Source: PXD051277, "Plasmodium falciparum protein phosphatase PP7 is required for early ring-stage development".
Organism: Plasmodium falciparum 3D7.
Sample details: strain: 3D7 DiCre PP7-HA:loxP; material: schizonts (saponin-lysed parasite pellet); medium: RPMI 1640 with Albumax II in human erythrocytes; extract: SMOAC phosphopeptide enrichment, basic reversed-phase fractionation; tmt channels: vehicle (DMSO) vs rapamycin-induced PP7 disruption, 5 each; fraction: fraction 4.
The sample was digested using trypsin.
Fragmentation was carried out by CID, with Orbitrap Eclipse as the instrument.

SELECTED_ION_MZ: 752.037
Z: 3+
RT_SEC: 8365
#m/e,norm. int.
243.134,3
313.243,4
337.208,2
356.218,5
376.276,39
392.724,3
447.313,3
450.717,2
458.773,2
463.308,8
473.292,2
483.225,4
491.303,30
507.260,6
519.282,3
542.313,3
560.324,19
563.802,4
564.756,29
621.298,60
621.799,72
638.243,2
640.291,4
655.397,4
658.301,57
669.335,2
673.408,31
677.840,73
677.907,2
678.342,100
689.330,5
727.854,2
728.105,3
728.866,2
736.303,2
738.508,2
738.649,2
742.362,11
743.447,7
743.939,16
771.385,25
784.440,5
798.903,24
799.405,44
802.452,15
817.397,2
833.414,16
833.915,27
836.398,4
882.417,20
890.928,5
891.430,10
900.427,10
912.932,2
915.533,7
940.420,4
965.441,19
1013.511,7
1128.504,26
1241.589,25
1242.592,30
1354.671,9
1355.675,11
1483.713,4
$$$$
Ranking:
#1 (+229.16)-NESEFEYLLELS(+79.97)DK(+229.16)	0.99
Modified residues: a TMT 6/10/11-plex tag on the N-terminus, phosphorylation on S12 and a TMT 6/10/11-plex tag on K14
Formula: C92[13C]8H155N18[15N]2O36P
Explained intensity: 44%
Backbone bonds with an ion: 11 of 13
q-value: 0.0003
Source protein: AP2 domain transcription factor AP2-O, putative (PF3D7_1143100, Q8IHT5)
Position in protein: 1339-1352
Organism: Plasmodium falciparum
Residues whose order the peaks leave open: N1-E2, S3-E4
Explained peaks:
ion	m/z
y4-H3PO4 2+	337.208
LLE internal	356.218
y1	376.276
y5 2+	450.717
y2-H2O	473.292
y2	491.303
y6 2+	507.260
EYLL internal	519.282
y3-H3PO4	560.324
y7 2+	563.802
y3-H2O	640.291
y3	658.301
y4-H3PO4	673.408
b4	689.330
y4	771.385
y5-H3PO4	802.452
b5	836.398
y5-H2O	882.417
y12 2+	891.430
y5	900.427
y6-H3PO4	915.533
b6	965.441
y6	1013.511
b7	1128.504
b8	1241.589
b8 iso1	1242.592
b9	1354.671
b9 iso1	1355.675
b10	1483.713